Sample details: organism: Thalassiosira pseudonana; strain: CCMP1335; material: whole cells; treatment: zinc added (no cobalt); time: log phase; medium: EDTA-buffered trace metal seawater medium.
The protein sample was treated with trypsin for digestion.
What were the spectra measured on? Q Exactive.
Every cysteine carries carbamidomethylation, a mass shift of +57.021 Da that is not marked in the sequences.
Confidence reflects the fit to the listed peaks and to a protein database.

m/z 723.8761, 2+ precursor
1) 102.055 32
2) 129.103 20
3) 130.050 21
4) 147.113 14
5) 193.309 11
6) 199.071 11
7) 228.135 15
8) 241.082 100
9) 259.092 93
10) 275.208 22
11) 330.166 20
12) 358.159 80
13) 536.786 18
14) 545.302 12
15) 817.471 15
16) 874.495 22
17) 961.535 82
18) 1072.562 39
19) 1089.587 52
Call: (+42.01)-SEVQSGQATEIKK
Confidence in the match: 99%
Mods: acetylation on the N-terminus | Bond coverage: 8 of 12 | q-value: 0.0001 | Protein: Nitrate/nitrite transporter (NRT1, B8BXN3) | Measured neutral mass: 1445.738 Da
Annotation:
  241.082 b2-18
  259.092 b2
  961.535 y9
  358.159 b3
  1089.587 y10
  1072.562 y10-17
  102.055 a1
  275.208 y2
  874.495 y8
  130.050 b1
  330.166 a3
  129.103 y1-18
  536.786 y10-17(2+)
  817.471 y7
  228.135 int. VQ
  147.113 y1
  545.302 y10(2+)